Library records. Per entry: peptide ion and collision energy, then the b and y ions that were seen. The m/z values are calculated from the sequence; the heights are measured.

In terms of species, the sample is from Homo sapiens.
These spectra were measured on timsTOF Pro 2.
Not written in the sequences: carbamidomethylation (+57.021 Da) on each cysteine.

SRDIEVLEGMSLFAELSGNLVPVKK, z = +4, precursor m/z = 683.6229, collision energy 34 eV
[1401.81, 213] (y13+); [1330.67, 176] (b12+); [1254.74, 129] (y12+); [1217.58, 203] (b11+); [1183.70, 131] (y11+); [1130.55, 126] (b10+); [1054.66, 346] (y10+); [1016.56, 302] (y19++);
[999.51, 274] (b9+); [960.02, 472] (y18++); [942.49, 413] (b8+); [941.58, 262] (y9+); [939.47, 452] (b17++); [895.50, 856] (y17++); [866.99, 232] (y16++); [854.55, 230] (y8+);
[813.45, 314] (b7+); [801.47, 673] (y15++); [757.95, 270] (y14++); [701.41, 588] (y13++); [700.36, 796] (b6+); [683.48, 203] (y6+); [627.87, 329] (y12++); [601.29, 880] (b5+);
[592.36, 280] (y11++); [570.40, 403] (y5+); [565.78, 519] (b10++); [527.83, 314] (y10++); [472.25, 153] (b4+); [471.75, 400] (b8++); [471.33, 999] (y4+); [359.17, 272] (b3+);
[350.68, 452] (b6++); [301.15, 613] (b5++); [275.21, 460] (y2+)

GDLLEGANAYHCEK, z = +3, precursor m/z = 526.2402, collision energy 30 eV
[1049.45, 444] (y9+); [921.39, 356] (y7+); [807.35, 618] (y6+); [736.31, 652] (y5+); [646.29, 555] (y11++); [589.75, 999] (y10++); [573.24, 546] (y4+); [525.23, 872] (y9++);
[436.19, 787] (y3+); [404.18, 982] (y6++); [276.16, 517] (y2+)

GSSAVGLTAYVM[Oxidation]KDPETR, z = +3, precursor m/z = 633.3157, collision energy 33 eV
[1326.64, 347] (y11+); [1225.59, 212] (y10+); [1154.55, 202] (y9+); [991.49, 191] (y8+); [892.42, 217] (y7+); [877.44, 202] (y16++); [833.93, 339] (y15++); [798.41, 321] (y14++);
[748.87, 999] (y13++); [745.38, 401] (y6+); [720.36, 303] (y12++); [663.82, 603] (y11++); [617.29, 305] (y5+); [613.30, 461] (y10++); [502.26, 906] (y4+); [496.25, 543] (y8++);
[459.22, 285] (b6+); [402.20, 590] (b5+); [303.13, 743] (b4+); [276.17, 559] (y2+)

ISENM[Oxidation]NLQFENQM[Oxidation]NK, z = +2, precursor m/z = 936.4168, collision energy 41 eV
[1093.50, 225] (b9+); [1054.46, 519] (y8+); [946.43, 569] (b8+); [926.40, 450] (y7+); [818.37, 629] (b7+); [779.34, 485] (y6+); [705.29, 639] (b6+); [650.29, 999] (y5+);
[591.24, 609] (b5+); [536.25, 569] (y4+); [444.21, 619] (b4+); [408.19, 934] (y3+); [261.16, 624] (y2+)

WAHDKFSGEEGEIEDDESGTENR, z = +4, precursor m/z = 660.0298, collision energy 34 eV
[1373.58, 90] (b12+); [1187.51, 141] (b10+); [1151.44, 114] (y10+); [1058.47, 174] (b9+); [1022.40, 156] (y9+); [987.90, 40] (b17++); [929.43, 142] (b8+); [923.38, 422] (b16++);
[907.38, 169] (y8+); [872.40, 106] (b7+); [865.87, 106] (b15++); [808.35, 130] (b14++); [792.35, 192] (y7+); [785.37, 96] (b6+); [743.83, 178] (b13++); [687.29, 348] (b12++);
[663.31, 207] (y6+); [594.26, 177] (b10++); [576.27, 999] (y5+); [519.25, 157] (y4+); [418.20, 193] (y3+); [332.16, 258] (y6++); [289.16, 298] (y2+); [260.13, 223] (y4++)

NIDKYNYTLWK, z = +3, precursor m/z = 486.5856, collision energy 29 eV
[987.49, 272] (y7+); [824.43, 398] (y6+); [748.36, 272] (b6+); [710.39, 501] (y5+); [672.35, 666] (y10++); [634.32, 498] (b5+); [615.81, 605] (y9++); [558.30, 593] (y8++);
[547.32, 999] (y4+); [446.28, 333] (y3+); [343.16, 364] (b3+); [333.19, 769] (y2+); [274.17, 735] (y4++)